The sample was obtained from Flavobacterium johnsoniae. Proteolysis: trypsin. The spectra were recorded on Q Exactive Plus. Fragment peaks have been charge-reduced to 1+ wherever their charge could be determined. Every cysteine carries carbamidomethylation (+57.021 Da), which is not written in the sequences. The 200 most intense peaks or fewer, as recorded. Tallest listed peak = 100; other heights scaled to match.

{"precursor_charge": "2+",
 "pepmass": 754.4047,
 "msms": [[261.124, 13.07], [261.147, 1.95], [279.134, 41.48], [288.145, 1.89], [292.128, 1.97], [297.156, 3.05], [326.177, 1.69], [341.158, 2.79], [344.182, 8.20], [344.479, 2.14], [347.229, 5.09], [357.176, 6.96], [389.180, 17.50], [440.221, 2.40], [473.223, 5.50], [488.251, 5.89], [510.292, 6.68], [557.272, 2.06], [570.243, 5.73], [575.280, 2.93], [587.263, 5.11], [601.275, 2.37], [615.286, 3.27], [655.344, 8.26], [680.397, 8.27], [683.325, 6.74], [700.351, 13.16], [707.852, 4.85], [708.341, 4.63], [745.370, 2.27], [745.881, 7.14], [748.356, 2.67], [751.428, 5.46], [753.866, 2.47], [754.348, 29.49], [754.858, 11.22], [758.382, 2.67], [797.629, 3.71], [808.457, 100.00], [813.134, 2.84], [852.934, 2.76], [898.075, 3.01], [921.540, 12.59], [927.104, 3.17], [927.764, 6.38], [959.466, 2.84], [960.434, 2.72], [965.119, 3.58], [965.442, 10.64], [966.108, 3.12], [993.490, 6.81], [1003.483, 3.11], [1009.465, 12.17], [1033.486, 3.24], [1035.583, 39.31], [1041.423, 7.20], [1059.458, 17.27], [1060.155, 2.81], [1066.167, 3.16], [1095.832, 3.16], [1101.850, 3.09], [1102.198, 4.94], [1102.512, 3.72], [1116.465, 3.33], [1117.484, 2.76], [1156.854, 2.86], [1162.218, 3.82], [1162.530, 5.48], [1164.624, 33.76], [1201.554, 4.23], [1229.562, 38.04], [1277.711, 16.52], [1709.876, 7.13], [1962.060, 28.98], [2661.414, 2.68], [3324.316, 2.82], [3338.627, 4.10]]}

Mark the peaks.
347.229 y3 +SLK | 510.292 y4 +Y | 680.397 y6 +GI | 751.428 y7 +A | 808.457 y8 +G | 921.540 y9 +I | 1035.583 y10 +N | 1164.624 y11 +E | 1277.711 y12 +I | 344.182 b3 +TEI | 473.223 b4 +E | 587.263 b5 +N | 700.351 b6 +I | 570.243 b5-17 | 683.325 b6-17 | 357.176 int IEN

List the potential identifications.
  TEIENIGAGIYSLK, probability 99%

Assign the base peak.
m/z 808.457 is y8: the last 8 residues (GAGIYSLK), charge 1+.

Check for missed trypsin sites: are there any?
None.

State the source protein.
Tetratricopeptide repeat protein (SAMN05444388_109159, A0A1M5S7X6), residues 549 to 562.

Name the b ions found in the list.
b3, b4, b5 and b6.